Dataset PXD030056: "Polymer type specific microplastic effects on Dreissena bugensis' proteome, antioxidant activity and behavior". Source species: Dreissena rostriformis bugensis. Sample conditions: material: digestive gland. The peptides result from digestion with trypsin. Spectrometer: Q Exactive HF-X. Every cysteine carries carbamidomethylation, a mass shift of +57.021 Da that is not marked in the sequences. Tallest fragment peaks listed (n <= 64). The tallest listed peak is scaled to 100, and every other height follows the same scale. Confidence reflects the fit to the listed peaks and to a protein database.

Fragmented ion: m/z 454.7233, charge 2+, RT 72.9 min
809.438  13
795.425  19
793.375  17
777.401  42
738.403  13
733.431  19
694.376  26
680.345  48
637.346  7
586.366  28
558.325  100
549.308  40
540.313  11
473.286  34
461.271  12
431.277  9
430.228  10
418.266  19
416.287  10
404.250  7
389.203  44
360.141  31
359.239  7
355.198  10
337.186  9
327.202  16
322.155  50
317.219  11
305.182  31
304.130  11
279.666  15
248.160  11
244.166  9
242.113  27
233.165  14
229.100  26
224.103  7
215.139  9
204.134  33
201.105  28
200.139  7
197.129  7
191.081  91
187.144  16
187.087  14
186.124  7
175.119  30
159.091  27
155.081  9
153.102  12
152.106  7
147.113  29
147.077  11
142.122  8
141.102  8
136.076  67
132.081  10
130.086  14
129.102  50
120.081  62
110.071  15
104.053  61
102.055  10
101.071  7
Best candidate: MPMMLTGK [firm, 99%]
Modified residues: none
Monoisotopic mass: 907.4330 Da
Precursor error: -1.0 ppm
Precursor neutral mass: 907.432 Da
Identified fragments:
809.438  13 unknown
795.425  19 unknown
793.375  17 unknown
777.401  42 y7
738.403  13 unknown
733.431  19 unknown
694.376  26 unknown
680.345  48 y6
637.346  7 unknown
586.366  28 unknown
558.325  100 unknown
549.308  40 y5
540.313  11 unknown
473.286  34 unknown
461.271  12 unknown
431.277  9 unknown
430.228  10 unknown
418.266  19 y4
416.287  10 unknown
404.250  7 unknown
389.203  44 y7 2+
360.141  31 b3
359.239  7 unknown
355.198  10 unknown
337.186  9 unknown
327.202  16 unknown
322.155  50 unknown
317.219  11 unknown
305.182  31 y3
304.130  11 unknown
279.666  15 unknown
248.160  11 unknown
244.166  9 unknown
242.113  27 unknown
233.165  14 unknown
229.100  26 b2
224.103  7 unknown
215.139  9 unknown
204.134  33 y2
201.105  28 a2
200.139  7 unknown
197.129  7 unknown
191.081  91 unknown
187.144  16 unknown
187.087  14 unknown
186.124  7 y2-H2O
175.119  30 unknown
159.091  27 unknown
155.081  9 unknown
153.102  12 unknown
152.106  7 unknown
147.113  29 y1
147.077  11 unknown
142.122  8 unknown
141.102  8 unknown
136.076  67 unknown
132.081  10 unknown
130.086  14 y1-NH3
129.102  50 y1-H2O
120.081  62 unknown
110.071  15 unknown
104.053  61 imm. M
102.055  10 unknown
101.071  7 unknown